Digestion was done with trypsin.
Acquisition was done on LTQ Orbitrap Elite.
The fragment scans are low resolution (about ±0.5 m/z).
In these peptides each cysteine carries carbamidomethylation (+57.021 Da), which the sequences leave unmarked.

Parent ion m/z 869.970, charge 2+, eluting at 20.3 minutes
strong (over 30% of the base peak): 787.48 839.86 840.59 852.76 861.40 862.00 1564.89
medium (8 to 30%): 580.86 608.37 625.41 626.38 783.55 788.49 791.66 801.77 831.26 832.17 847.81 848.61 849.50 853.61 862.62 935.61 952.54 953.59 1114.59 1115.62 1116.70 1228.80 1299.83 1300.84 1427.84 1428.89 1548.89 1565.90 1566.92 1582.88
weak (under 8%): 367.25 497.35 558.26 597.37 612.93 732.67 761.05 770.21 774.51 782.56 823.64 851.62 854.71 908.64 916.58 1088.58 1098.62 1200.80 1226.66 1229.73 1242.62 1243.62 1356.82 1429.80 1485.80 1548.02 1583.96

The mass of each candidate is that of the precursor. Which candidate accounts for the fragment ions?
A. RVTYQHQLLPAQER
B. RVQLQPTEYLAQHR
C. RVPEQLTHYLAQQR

Candidate B: RVQLQPTEYLAQHR. Tally of matched b and y ions: 4 for A, 16 for B and 4 for C.

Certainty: 99%
Ion assignments: y6 787.48, y7 916.58, y9 1114.59, y10 1242.62, y13 1582.88, b4 497.35, b5 625.41, b7 823.64, b8 952.54, b10 1228.80, b11 1299.83, b12 1427.84, b13 1564.89, y10-H2O²⁺ 612.93, b3-NH3 367.25, b5-NH3 608.37, b8-NH3 935.61, b9-NH3 1098.62, a5 597.37, a10 1200.80, parent-H2O²⁺ 861.40, b5 iso1 626.38, y6 iso1 788.49, b8 iso1 953.59, b10 iso1 1229.73, y10 iso1 1243.62, b11 iso1 1300.84, b12 iso1 1428.89, y13 iso1 1583.96